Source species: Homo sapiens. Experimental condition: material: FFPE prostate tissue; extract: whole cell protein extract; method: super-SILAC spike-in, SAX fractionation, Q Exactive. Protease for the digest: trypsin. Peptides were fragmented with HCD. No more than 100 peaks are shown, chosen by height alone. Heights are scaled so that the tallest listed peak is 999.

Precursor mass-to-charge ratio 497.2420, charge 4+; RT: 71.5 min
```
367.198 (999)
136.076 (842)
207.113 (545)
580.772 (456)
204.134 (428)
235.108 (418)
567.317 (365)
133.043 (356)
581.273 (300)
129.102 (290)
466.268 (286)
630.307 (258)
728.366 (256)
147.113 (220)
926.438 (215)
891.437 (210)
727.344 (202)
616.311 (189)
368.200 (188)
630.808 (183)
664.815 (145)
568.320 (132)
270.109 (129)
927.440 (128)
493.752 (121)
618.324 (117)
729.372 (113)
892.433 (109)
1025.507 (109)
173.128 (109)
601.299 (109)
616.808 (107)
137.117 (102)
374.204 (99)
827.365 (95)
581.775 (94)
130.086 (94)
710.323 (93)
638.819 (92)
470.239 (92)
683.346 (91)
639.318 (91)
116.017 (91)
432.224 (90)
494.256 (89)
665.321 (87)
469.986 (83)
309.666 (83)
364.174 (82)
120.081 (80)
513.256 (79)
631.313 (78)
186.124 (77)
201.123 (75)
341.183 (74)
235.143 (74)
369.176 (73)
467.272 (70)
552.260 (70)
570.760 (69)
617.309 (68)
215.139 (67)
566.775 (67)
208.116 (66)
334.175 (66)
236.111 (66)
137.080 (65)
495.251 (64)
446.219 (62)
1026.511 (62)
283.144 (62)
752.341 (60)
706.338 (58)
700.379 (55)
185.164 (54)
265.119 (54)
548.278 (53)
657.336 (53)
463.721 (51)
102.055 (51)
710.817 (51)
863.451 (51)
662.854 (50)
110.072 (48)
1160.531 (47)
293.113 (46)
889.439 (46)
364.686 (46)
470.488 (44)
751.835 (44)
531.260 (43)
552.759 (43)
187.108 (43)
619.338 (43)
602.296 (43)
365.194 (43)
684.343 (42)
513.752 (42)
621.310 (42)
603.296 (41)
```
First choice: AYVKEHYPN[Deamidated]GVC[Carbamidomethyl]TVYGK
Probability correct: 99%
Molecular formula: C90H132N22O27S
Calculated mass: 1984.9353 Da
Precursor error: +1.8 ppm
Explained intensity: 69%
Cleavages seen: 12 of 16
Protein match: F-actin-capping protein subunit alpha-2 (CAPZA2, P47755)
Protein positions: 130-146
Protein's organism: Homo sapiens
Fragment assignments: 102.055: Imm-E, 110.072: Imm-H, 129.102: y1-H2O, 130.086: y1-NH3, 133.043: Imm-C(cam), 136.076: Imm-Y, 137.080: Imm-Y isotope, 147.113: y1, 173.128: internal-TV-CO, 186.124: y2-H2O, 187.108: y2-NH3, 201.123: internal-TV, 204.134: y2, 207.113: a2, 208.116: a2 isotope, 235.108: b2, 236.111: b2 isotope, 270.109: internal-PN[Deamidated]G, 334.175: b3, 364.174: y6²⁺, 364.686: b6²⁺, 367.198: y3, 368.200: y3 isotope, 369.176: internal-PN[Deamidated]GV, 446.219: b7²⁺, 466.268: y4, 467.272: y4 isotope, 552.260: b9²⁺, 552.759: b9²⁺ isotope, 567.317: y5, 568.320: y5 isotope, 580.772: b10²⁺, 581.273: b10²⁺ isotope, 581.775: b10²⁺ 2nd isotope, 621.310: b11-H2O²⁺, 630.307: b11²⁺, 630.808: b11²⁺ isotope, 631.313: b11²⁺ 2nd isotope, 700.379: a6, 710.323: b12²⁺, 727.344: y6, 728.366: b6, 729.372: b6 isotope, 751.835: b13-H2O²⁺, 752.341: b13-NH3²⁺, 891.437: b7, 892.433: b7 isotope, 1160.531: b10